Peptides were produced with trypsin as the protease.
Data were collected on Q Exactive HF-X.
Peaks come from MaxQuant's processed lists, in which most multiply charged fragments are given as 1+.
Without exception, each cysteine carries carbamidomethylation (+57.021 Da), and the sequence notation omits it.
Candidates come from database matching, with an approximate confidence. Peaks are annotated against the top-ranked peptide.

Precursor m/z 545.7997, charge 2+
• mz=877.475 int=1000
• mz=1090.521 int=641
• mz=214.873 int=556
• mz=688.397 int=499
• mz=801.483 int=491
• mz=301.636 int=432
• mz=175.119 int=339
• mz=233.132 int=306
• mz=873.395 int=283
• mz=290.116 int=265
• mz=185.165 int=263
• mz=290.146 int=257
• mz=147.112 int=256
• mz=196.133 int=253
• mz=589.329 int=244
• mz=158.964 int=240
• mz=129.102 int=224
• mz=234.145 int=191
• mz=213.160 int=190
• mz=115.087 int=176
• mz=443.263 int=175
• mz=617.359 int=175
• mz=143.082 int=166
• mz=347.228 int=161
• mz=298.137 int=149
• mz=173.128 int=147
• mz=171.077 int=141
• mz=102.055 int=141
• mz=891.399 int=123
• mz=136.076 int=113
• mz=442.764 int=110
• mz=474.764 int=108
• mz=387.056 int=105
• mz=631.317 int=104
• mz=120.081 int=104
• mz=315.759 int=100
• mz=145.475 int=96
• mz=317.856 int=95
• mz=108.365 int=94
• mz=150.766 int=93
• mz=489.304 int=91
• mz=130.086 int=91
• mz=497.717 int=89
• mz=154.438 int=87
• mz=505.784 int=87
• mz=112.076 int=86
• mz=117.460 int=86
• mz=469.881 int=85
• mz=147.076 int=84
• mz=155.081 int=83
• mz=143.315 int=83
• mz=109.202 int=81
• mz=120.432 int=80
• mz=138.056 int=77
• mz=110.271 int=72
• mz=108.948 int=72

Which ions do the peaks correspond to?
129.102 [y1-H2O], 130.086 [y1-NH3], 147.112 [y1], 234.145 [y2], 290.116 [b3], 347.228 [y3], 589.329 [y5], 688.397 [y6], 801.483 [y7]

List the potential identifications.
ASMIVNQLSK - very high, 99%

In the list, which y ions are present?
y1, y2, y3, y5, y6 and y7.

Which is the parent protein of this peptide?
Junction plakoglobin (jup, P30998), residues 158 to 167 (other genes whose proteins hold it: 4).

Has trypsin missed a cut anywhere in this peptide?
Missed cleavages: none.